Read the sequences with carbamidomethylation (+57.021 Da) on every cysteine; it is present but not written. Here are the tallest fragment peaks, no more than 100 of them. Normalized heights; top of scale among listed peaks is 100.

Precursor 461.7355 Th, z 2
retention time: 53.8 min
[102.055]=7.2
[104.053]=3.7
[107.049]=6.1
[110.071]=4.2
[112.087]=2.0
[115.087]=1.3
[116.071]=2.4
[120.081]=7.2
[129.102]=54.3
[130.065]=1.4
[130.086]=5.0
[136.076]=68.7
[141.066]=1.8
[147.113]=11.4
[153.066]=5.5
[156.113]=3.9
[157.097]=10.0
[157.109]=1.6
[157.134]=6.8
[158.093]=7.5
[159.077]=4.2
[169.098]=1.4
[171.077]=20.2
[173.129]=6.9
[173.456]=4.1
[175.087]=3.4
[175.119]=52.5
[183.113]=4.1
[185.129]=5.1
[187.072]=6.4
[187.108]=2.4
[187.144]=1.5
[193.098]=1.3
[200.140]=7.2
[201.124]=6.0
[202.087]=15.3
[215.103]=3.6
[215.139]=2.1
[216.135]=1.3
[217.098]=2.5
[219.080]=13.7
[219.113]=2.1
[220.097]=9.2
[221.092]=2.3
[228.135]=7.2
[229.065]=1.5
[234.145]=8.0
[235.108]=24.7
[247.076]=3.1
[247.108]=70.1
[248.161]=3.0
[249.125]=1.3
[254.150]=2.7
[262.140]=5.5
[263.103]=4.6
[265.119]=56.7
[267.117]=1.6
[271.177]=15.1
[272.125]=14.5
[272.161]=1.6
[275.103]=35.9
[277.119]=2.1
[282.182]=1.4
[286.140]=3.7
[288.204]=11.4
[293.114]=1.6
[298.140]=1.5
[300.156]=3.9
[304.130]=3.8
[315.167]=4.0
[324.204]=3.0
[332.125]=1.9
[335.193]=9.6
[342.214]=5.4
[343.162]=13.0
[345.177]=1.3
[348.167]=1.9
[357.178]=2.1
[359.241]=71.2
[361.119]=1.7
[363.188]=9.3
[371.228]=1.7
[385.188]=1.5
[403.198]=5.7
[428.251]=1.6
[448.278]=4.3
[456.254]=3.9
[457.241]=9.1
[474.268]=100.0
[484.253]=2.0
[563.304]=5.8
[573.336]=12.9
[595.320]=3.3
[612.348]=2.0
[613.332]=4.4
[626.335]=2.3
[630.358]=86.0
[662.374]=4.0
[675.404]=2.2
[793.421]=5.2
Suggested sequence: EYGVDAIR
Chance of being right: 99%
Could also be: none
Modifications: none
Theoretical neutral mass: 921.4556 Da
Precursor mass error: +0.9 ppm
Share of listed intensity explained: 65%
Bond coverage: 7 of 7
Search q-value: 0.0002
Species: Fusobacterium nucleatum
Measured neutral mass: 921.456 Da
Identified fragments:
ion	m/z
y(1)	175.119
y(2)	288.204
y(3)	359.241
y(4)	474.268
y(5)	573.336
y(6)	630.358
y(7)	793.421
b(2)	293.114
y(1)-H2O	157.109
y(1)-NH3	158.093
y(2)-NH3	271.177
y(3)-NH3	342.214
y(4)-H2O	456.254
y(4)-NH3	457.241
y(6)-H2O	612.348
y(6)-NH3	613.332
b(2)-H2O	275.103
b(3)-H2O	332.125
a(1)	102.055
a(2)	265.119
int. GV-CO	129.102
int. GV	157.097
int. AI-CO	157.134
int. DA-CO	159.077
int. AI	185.129
int. DA	187.072
int. VD-CO	187.108
int. YG-CO	193.098
int. VD	215.103
int. YG	221.092
int. GVD	272.125
int. VDA	286.140
int. DAI	300.156
int. GVDA	343.162
immonium R-NH3	112.087
immonium Y	136.076
Looks chimeric with: DMNIITSK, charge 2, m/z 461.24; its peaks: y(1) 147.113, y(2) 234.145, b(2) 247.076, y(3) 335.193, b(3) 361.119, y(4) 448.278, y(6) 675.404

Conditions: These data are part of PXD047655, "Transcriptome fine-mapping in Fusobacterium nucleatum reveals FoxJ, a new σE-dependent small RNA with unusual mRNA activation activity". Species: Fusobacterium nucleatum subsp. nucleatum ATCC 23726. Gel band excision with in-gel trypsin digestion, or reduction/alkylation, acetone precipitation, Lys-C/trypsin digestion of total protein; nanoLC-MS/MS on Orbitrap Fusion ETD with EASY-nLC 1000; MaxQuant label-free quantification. Experimental condition: strain: ATCC 23726; material: cells; genome: NZ_CP028109.1. enzyme=trypsin. Mass spectrometer Orbitrap Fusion, fragmentation HCD.